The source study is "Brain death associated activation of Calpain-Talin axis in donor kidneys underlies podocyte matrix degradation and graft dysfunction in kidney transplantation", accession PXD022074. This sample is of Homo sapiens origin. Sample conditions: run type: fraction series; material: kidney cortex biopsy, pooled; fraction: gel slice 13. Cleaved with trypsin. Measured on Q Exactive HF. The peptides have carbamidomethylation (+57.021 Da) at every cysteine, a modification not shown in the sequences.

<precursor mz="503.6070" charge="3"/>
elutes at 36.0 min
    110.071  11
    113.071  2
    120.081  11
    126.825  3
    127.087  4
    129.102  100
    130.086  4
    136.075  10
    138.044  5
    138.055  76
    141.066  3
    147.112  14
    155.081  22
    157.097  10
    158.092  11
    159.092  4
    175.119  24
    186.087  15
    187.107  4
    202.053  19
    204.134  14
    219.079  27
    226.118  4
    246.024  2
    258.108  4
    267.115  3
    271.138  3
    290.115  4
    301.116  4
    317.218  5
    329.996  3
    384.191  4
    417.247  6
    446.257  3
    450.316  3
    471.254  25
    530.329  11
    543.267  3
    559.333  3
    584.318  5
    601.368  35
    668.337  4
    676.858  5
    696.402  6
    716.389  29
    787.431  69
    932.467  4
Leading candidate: GVNADVEKHLELGK
Reliability: 99%
Modifications: none | Formula: C65H109N19O22 | Monoisotopic mass: 1507.7995 Da | Matched intensity: 31% | Bonds covered: 8 of 13 | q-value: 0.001 | From protein: DnaJ homolog subfamily C member 3 (DNAJC3, Q13217) | Protein's organism: Homo sapiens | Cleavage: one end was not made by the enzyme
Fragment matches: 129.102 = a2+; 147.112 = y1+; 204.134 = y2+; 110.071 = Imm-H; 157.097 = b2+; 696.402 = y6+; 676.858 = y12++; 584.318 = y10++; 317.218 = y3+; 932.467 = b9-H2O+; 301.116 = internal-NAD; 130.086 = y1-NH3+; 668.337 = y12-NH3++; 187.107 = y2-NH3+; 446.257 = y4+; 271.138 = b3+